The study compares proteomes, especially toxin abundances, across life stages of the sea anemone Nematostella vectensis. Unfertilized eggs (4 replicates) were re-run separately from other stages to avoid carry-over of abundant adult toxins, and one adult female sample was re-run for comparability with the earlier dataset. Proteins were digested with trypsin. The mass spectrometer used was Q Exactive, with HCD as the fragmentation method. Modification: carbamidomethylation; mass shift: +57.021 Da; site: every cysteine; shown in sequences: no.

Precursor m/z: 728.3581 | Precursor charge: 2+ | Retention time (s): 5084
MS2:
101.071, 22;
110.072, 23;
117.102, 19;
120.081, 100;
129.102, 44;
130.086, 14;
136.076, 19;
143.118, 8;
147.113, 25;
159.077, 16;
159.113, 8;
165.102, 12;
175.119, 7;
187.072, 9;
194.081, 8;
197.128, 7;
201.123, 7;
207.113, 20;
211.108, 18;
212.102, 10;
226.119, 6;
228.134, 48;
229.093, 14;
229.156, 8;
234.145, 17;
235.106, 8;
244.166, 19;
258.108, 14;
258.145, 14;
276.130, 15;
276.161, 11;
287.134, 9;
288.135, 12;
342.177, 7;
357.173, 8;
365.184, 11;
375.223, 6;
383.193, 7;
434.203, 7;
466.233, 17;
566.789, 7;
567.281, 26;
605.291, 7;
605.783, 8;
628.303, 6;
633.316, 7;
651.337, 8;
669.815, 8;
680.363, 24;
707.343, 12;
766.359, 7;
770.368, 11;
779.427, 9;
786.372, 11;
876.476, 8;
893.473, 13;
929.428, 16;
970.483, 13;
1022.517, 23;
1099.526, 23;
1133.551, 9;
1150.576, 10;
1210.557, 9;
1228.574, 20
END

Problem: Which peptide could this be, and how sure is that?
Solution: VQEGIYDEFVEK - 99%

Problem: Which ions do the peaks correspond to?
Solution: y1 (147.113); y3 (375.223); y5 (651.337); y6 (766.359); y7 (929.428); y9 (1099.526); y10 (1228.574); b2 (228.134); b3 (357.173); y1-H2O (129.102); y1-NH3 (130.086); y2-H2O (258.145); y5-H2O (633.316); y10-H2O (1210.557); y10-H2O++ (605.783); y11-H2O++ (669.815); b2-NH3 (211.108); immonium Q (101.071); immonium F (120.081); immonium Y (136.076)

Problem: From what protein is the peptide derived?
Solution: Aldehyde dehydrogenase domain-containing protein (NEMVEDRAFT_v1g179476, A7RLS5), residues 333 to 344.

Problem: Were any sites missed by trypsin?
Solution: None present.

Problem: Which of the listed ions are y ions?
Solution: y1, y3, y5, y6, y7, y9 and y10.